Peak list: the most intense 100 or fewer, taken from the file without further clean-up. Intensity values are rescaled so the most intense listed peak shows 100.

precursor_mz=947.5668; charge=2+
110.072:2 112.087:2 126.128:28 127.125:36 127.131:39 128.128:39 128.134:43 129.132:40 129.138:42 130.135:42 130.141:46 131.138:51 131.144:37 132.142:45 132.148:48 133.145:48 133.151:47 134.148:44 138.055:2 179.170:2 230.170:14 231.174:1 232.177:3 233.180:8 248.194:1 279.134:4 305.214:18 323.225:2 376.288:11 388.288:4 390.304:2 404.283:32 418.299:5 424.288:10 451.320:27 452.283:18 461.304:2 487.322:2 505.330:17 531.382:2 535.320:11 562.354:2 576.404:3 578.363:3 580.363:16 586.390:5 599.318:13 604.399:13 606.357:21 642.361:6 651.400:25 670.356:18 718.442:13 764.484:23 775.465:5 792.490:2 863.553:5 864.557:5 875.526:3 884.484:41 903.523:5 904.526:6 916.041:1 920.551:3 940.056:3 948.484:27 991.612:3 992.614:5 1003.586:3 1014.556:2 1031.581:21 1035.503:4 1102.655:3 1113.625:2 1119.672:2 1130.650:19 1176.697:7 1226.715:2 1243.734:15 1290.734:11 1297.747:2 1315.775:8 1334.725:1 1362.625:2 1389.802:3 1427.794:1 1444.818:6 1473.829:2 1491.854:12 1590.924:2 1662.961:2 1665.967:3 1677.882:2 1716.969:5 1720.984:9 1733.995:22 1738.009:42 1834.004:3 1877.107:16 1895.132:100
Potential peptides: {"[TMTpro]-VTVNGQQVLAEK[TMTpro]": "99%"}
Modifications: a TMTpro tag on the N-terminus and a TMTpro tag on K12; Elemental formula: C71[13C]14H146N18[15N]4O25; Share of listed intensity explained: 67%; Bonds covered: 11 of 11; Protein's organism: Python bivittatus; Measured neutral mass: 1893.119 Da; Order not shown by the fragments: none
Explained peaks: y1+ +K[TMTpro] (451.32), y2+ +E (580.36), y3+ +A (651.40), y4+ +L (764.48), y5+ +V (863.55), y6+ +Q (991.61), y7+ +Q (1119.67), y8+ +G (1176.70), y9+ +N (1290.73), y10+ +V (1389.80), b1+ +[TMTpro]-V (404.28), b2+ +T (505.33), b3+ +V (604.40), b4+ +N (718.44), b5+ +G (775.47), b6+ +Q (903.52), b7+ +Q (1031.58), b8+ +V (1130.65), b9+ +L (1243.73), y2-H2O+ (562.35), y11-NH3+ (1473.83), b2-H2O+ (487.32), b3-H2O+ (586.39), b7-NH3+ (1014.56), b8-NH3+ (1113.63), b9-NH3+ (1226.72), b10-NH3+ (1297.75), a1+ (376.29), a3+ (576.40), a6+ (875.53), a7+ (1003.59), a8+ (1102.66), tag ion (305.21), tag reporter (126.13), tag reporter (127.13), tag reporter (127.13), tag reporter (128.13), tag reporter (128.13), tag reporter (129.13), tag reporter (129.14), tag reporter (130.14), tag reporter (130.14), tag reporter (131.14), tag reporter (131.14), tag reporter (132.14), tag reporter (132.15), tag reporter (133.15), tag reporter (133.15), tag reporter (134.15)

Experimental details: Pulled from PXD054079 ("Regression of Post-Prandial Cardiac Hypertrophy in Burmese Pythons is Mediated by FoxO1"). The biological source of the sample is Python bivittatus. Recorded for this sample: material: heart ventricle tissue; mixed: pooled feeding timepoints (TMT multiplex). The sample was digested using trypsin. Tandem mass spectra were obtained on Q Exactive HF-X. These are deconvoluted peaks, so an ion of higher charge, the precursor included, can appear at its 1+ m/z.